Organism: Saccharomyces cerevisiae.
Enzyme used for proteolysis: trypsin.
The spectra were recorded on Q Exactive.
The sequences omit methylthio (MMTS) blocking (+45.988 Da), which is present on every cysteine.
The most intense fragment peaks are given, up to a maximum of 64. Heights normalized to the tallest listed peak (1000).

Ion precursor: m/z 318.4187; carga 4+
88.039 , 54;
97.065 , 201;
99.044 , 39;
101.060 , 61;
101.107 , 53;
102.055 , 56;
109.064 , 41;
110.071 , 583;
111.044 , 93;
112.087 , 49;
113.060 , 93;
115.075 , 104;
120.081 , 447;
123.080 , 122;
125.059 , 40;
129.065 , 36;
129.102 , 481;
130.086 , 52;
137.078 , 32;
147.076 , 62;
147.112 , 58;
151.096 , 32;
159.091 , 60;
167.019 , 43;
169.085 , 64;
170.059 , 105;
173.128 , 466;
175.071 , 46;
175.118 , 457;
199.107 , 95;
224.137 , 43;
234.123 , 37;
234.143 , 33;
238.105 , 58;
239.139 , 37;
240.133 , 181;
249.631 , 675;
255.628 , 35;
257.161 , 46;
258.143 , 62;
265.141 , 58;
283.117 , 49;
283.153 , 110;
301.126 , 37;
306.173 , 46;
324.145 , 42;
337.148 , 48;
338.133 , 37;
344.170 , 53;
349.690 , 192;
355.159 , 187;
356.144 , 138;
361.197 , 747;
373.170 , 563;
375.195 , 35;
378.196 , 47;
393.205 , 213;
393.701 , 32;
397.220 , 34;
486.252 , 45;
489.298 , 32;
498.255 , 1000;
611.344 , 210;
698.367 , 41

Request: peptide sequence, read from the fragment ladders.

Precursor neutral mass is 1269.646 Da (m/z 318.4187, charge state 4+).

From the C-terminus, the y series, with water plus one proton (19.018) as its origin:
y1 175.118: +156.100 = R
y2 361.197: +186.079 = W
y3 498.255: +137.058 = H
y4 611.344: +113.089 = L/I
y5 698.367: +87.023 = S
Beyond the last y ion, up to the whole peptide (MH+): 572.29 = a gap that this step does not resolve

The b ions, taken from the N-terminus, build up from a proton (1.007):
b2 258.143: +257.136 = maybe A + W, or E + K, or R + T; order not shown
b3 373.170: +115.027 = D
b4 486.252: +113.082 = L/I

Joining the ladders at b 486.252 and y 698.367: 87.04 = S

Reading, N- to C-terminus: <257.136>DLSSLHWR (unresolved stretches are given as masses). Read L as L or I.

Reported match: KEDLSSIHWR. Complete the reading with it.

KE weighs 257.138, for the gap of 257.136.
Its calculated mass is 1269.647 Da, and the precursor gives 1269.646.

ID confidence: 99%
Fragment matches:
  498.255 y3+
  361.197 y2+
  249.631 y3++
  110.071 immonium H
  373.170 b3+
  175.118 y1+
  393.205 y6++
  611.344 y4+
  349.690 y5++
  355.159 b3-H2O+
  240.133 b2-H2O+
  356.144 b3-NH3+
  258.143 b2+
  147.076 int(SS-CO)
  159.091 immonium W
  102.055 immonium E
  88.039 immonium D
  101.107 a1+
  344.170 y2-NH3+
  112.087 immonium R-NH3
  378.196 b7-H2O++
  306.173 y4++
  175.071 int(SS)
  486.252 b4+
  324.145 int(HW)
  698.367 y5+